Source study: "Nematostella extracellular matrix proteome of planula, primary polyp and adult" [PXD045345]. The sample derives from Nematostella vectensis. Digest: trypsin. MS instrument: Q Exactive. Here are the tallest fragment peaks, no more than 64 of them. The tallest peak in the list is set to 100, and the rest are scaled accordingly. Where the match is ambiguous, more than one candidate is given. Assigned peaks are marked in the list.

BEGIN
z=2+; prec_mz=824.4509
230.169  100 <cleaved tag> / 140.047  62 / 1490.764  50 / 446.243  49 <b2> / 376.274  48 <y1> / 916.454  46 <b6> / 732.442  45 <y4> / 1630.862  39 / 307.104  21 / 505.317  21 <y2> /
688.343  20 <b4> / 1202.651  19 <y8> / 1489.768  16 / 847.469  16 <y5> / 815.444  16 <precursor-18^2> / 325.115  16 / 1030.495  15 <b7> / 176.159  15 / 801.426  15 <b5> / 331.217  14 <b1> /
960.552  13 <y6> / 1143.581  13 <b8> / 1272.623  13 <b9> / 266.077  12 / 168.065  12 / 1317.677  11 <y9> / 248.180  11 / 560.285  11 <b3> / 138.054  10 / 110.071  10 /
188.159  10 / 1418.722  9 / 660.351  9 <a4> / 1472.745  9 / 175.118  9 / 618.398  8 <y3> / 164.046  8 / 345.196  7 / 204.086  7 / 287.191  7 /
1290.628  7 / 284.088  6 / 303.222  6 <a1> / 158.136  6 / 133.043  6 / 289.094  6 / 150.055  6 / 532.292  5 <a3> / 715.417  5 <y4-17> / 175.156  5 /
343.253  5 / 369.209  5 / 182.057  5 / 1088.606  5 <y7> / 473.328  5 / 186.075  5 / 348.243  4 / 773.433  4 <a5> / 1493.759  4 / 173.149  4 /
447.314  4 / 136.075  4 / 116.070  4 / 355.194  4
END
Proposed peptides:
#1 (tmt)-TDNQLDNLEK(tmt) (prob. 0.99)
Modified residues: a TMT 6/10/11-plex tag on the N-terminus and a TMT 6/10/11-plex tag on K10 | Explained intensity: 55% | Organism: Nematostella vectensis